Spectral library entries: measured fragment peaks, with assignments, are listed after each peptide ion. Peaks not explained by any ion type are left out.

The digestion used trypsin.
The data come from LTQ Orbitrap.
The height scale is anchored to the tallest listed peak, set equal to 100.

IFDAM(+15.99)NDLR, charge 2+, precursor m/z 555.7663
120.081	45	imm. F
158.093	3	y1-NH3
175.117	16	y1
233.165	61	a2
261.159	12	b2
288.203	49	y2
368.181	5	y6^2
376.186	11	b3
403.223	5	y3
499.218	5	y8^2
517.275	11	y4
600.310	8	y5-CH4SO
664.307	11	y5
671.345	32	y6-CH4SO
735.348	40	y6
786.370	100	y7-CH4SO
850.370	94	y7
933.445	50	y8-CH4SO
997.438	42	y8
Confidence in the match: very strong